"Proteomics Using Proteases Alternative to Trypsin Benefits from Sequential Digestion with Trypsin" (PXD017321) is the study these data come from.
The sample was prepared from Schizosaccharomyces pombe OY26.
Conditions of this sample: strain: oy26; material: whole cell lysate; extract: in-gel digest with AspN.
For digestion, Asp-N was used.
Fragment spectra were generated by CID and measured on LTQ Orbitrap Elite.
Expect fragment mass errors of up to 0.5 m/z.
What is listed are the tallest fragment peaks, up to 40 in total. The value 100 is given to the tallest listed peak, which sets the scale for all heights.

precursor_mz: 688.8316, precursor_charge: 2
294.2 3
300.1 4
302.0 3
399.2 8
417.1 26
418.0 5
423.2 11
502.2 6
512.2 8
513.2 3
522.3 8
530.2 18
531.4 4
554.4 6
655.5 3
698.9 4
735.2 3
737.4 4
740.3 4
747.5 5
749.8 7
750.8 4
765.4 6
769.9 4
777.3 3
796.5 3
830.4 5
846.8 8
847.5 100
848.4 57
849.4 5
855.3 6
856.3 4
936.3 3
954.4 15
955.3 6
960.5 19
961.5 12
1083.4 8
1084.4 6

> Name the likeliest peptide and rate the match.
DDGEIPDLVEKF
Estimated confidence: secure, 99%

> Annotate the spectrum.
y2 at 294.2; y3 at 423.2; y4 at 522.3; y7 at 847.5; y8 at 960.5; b4 at 417.1; b5 at 530.2; b8 at 855.3; b9 at 954.4; b10 at 1083.4; y7-17 at 830.4; b4-18 at 399.2; b5-18 at 512.2; b9-18 at 936.3; a5 at 502.2; b4 iso1 at 418.0; b5-18 iso1 at 513.2; y7 iso1 at 848.4; b8 iso1 at 856.3; b9 iso1 at 955.3; y8 iso1 at 961.5; b10 iso1 at 1084.4

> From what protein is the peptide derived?
Nascent polypeptide-associated complex subunit beta (btf3, Q92371), residues 136 to 147.